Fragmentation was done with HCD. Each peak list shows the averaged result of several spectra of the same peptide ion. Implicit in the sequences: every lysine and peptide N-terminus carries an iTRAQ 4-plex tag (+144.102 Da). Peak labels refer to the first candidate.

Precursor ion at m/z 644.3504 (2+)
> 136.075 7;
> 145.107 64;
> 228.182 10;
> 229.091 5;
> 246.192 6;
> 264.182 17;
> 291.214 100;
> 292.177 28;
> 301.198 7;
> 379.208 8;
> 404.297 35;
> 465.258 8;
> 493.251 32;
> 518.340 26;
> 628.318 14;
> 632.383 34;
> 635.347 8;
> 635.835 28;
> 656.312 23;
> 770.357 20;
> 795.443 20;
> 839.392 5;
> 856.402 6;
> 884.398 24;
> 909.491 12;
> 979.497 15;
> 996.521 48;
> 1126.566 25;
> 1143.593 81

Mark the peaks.
y1 (291.214) | y2 (404.297) | y3 (518.340) | y4 (632.383) | y5 (795.443) | y6 (909.491) | y7 (996.521) | b1 (292.177) | b2 (379.208) | b3 (493.251) | b4 (656.312) | b5 (770.357) | b6 (884.398) | a1 (264.182) | a3 (465.258) | a4 (628.318) | a6 (856.402) | parent-H2O++ (635.347) | parent-NH3++ (635.835) | int(NN) (229.091) | imm. Y (136.075) | tag ion (145.107)

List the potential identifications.
FSNYNNIK (firm)

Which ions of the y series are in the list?
y1, y2, y3, y4, y5, y6 and y7.

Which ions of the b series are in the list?
b1, b2, b3, b4, b5 and b6.

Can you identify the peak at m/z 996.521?
Identity of m/z 996.521: y7 - the last 7 residues (SNYNNIK), charge 1+.

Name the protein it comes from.
Bifunctional glucose-6-phosphate 1-dehydrogenase/6-phosphogluconolactonase (GluPho, Q8IKU0), residues 100 to 107.